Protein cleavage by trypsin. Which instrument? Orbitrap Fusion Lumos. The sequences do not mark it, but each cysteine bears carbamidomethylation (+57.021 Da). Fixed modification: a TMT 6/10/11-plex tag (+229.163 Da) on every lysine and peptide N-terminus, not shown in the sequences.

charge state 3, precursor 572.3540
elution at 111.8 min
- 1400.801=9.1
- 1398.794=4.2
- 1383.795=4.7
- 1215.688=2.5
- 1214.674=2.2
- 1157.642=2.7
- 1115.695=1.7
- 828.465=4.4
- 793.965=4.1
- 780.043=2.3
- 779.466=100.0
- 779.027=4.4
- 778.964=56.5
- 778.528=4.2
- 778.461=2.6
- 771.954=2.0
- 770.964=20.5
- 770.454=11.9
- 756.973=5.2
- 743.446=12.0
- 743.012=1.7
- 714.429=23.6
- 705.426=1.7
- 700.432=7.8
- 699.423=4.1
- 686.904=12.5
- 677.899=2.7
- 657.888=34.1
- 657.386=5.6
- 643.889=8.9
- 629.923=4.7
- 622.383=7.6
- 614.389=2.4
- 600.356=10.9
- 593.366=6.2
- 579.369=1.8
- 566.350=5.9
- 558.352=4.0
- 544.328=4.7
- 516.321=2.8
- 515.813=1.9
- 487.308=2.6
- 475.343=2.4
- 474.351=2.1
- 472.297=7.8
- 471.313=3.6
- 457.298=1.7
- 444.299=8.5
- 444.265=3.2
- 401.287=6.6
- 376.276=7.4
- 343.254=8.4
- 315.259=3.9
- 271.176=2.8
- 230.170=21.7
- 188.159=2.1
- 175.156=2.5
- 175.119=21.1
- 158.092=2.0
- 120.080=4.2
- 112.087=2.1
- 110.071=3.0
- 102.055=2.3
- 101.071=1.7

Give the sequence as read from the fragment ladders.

Taking the precursor at m/z 572.3540 with its charge of 3+, we get a neutral mass of 1714.040 Da.

y series (read from the C-terminus; start 19.018, water plus a proton):
y1 175.119: +156.101 = R
y3 401.287: +226.168 = maybe L/I + L/I
y(n) 1115.695: +714.408 = a gap, not read here
Delta mass, final y ion to intact peptide (MH+): 599.35 = a gap, not read here

The b series goes from the N-terminus, and its starting value is a proton (1.007):
b1 343.254: +342.247 = L/I with the terminal +229.16
b2 472.297: +129.043 = E
b3 600.356: +128.059 = Q
b4 699.423: +99.067 = V
b5 828.465: +129.042 = E

Given the precursor mass, the b ion at 828.465 and the y ion at 401.287 break bonds that are 486.30 apart: possibly E + K(+229.16)

Combined: LEQVE<gap 486.30><gap 226.168>R. These steps give only the mass of each gap. Any L could be I.

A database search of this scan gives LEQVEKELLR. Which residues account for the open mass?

- K(tmt)E: calculated 486.300, observed 486.30
- LL: calculated 226.168, observed 226.168
The whole peptide comes to 1714.039 Da, against 1714.040 measured.

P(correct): 0.99
Labelled peaks: imm Q (101.071) | imm E (102.055) | imm R-17 (112.087) | y(1)-17 (158.092) | y(1) (175.119) | tag ion (230.170) | y(2)-17 (271.176) | a(1) (315.259) | b(1) (343.254) | y(3) (401.287) | y(5)(2+) (444.299) | b(2) (472.297) | y(7)(2+) (558.352) | precursor-18(3+) (566.350) | b(6)(2+) (593.366) | b(3) (600.356) | y(8)(2+) (622.383) | b(7)(2+) (657.888) | y(9)-18(2+) (677.899) | y(9)(2+) (686.904) | b(4) (699.423) | b(8)-18(2+) (705.426) | b(8)(2+) (714.429) | b(9)(2+) (770.964) | b(5) (828.465) | y(7) (1115.695)